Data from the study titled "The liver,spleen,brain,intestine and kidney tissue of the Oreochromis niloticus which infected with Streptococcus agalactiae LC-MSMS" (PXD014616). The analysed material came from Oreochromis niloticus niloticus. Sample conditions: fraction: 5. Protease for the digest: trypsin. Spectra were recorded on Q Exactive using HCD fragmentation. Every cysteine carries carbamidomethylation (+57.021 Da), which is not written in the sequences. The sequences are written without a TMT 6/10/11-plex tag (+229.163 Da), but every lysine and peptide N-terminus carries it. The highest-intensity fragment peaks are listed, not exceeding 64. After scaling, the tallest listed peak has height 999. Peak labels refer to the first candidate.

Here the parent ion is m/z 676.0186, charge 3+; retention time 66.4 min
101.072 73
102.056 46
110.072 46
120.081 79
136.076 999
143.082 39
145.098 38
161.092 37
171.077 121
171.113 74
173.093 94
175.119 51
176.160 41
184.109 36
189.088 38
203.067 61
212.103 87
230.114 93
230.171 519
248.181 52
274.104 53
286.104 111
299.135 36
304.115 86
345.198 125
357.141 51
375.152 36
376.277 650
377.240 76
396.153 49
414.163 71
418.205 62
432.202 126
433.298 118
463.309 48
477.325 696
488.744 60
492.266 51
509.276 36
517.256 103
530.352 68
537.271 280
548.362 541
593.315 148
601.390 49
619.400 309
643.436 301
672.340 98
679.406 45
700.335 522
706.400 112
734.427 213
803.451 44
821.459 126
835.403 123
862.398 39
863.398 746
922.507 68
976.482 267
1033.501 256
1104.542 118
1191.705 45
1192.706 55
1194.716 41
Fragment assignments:
| m/z | ion |
|---|---|
| 376.277 | y1+ +K |
| 477.325 | y2+ +T |
| 548.362 | y3+ +A |
| 619.400 | y4+ +A |
| 734.427 | y5+ +D |
| 821.459 | y6+ +S |
| 922.507 | y7+ +T |
| 377.240 | b1+ +F |
| 537.271 | b2+ +C |
| 700.335 | b3+ +Y |
| 863.398 | b4+ +Y |
| 976.482 | b5+ +I |
| 1033.501 | b6+ +G |
| 1104.542 | b7+ +A |
| 530.352 | y3-H2O+ |
| 601.390 | y4-H2O+ |
| 803.451 | y6-H2O+ |
| 509.276 | a2+ |
| 672.340 | a3+ |
| 835.403 | a4+ |
| 143.082 | internal-AA |
| 145.098 | internal-AT-CO |
| 161.092 | internal-TS-CO |
| 171.077 | internal-TS-H2O |
| 171.113 | internal-IG |
| 173.093 | internal-AT |
| 189.088 | internal-TS |
| 203.067 | internal-SD |
| 212.103 | internal-GAT-H2O |
| 230.114 | internal-GAT |
| 274.104 | internal-SDA |
| 286.104 | internal-TSD-H2O |
| 304.115 | internal-TSD |
| 375.152 | internal-ATSD |
| 120.081 | imm F |
| 136.076 | imm Y |
| 230.171 | whole tag |
Candidate peptides:
  FCYYIGATSDAATK: very strong
Elemental formula: C86[13C]8H142N18[15N]2O27S
Monoisotopic mass: 2025.0283 Da
Mass error: +2.8 ppm
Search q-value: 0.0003
From protein: Mesencephalic astrocyte-derived neurotrophic factor (MANF, I3KQG6)
Order taken from the database: none